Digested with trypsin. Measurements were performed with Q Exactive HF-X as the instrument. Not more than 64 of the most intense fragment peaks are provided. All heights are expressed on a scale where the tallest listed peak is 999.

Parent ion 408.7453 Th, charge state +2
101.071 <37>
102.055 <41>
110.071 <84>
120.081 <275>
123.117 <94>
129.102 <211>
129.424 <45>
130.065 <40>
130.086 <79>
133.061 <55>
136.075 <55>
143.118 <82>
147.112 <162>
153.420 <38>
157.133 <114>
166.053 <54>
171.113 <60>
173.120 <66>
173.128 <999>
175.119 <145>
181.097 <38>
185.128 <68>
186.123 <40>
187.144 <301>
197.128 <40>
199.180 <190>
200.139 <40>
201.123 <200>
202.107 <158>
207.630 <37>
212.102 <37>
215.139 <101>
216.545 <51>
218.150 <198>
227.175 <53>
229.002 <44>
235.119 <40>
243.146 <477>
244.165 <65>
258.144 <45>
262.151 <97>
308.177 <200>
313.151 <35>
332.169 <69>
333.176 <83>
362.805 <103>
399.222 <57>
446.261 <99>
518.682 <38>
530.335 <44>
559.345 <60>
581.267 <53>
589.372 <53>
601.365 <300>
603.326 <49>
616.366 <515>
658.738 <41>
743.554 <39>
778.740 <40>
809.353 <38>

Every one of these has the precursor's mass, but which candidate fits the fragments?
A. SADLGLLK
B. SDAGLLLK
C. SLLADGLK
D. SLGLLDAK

D (SLGLLDAK). Per candidate, the matched b and y ions number 1 for A, 1 for B, 3 for C and 8 for D.

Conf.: firm
Assigned peaks: y1-H2O+ at 129.102, y1-NH3+ at 130.086, y1+ at 147.112, a2+ at 173.128, y2-H2O+ at 200.139, b2+ at 201.123, y2+ at 218.150, b3+ at 258.144, y3+ at 333.176, internal GLLD at 399.222, y4+ at 446.261, y5+ at 559.345, y6+ at 616.366